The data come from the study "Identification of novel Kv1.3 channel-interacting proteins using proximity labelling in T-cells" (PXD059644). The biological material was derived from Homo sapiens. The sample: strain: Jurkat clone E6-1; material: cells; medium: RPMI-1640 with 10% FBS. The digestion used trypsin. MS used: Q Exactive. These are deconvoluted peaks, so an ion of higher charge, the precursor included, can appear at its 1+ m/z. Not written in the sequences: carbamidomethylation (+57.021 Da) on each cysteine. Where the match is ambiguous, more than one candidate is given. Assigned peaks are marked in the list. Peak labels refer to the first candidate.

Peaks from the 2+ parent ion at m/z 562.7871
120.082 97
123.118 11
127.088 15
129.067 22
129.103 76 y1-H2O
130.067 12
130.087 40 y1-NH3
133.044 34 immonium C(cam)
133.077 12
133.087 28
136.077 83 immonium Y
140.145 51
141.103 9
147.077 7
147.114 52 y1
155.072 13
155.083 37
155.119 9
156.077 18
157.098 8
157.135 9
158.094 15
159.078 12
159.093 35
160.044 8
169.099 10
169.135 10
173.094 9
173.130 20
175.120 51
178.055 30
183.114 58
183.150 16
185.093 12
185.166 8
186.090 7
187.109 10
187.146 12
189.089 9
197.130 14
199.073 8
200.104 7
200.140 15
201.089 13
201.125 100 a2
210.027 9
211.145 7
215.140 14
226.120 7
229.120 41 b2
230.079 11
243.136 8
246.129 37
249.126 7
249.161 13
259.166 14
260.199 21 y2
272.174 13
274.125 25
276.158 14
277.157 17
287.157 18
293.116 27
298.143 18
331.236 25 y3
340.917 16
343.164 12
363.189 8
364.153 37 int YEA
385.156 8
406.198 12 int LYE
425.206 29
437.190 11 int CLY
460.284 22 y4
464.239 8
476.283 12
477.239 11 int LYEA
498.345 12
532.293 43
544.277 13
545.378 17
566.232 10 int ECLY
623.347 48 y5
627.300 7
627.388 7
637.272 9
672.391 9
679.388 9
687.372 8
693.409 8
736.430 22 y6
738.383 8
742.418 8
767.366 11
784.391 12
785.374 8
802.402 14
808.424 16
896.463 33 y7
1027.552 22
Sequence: VECLYEALK (firm, 99%)
Monoisotopic mass: 1123.5583 Da
Precursor mass error: +1.2 ppm
Bonds covered: 7 of 8
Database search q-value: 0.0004
Precursor neutral mass: 1123.560 Da
Residues the ladder does not order: V1-E2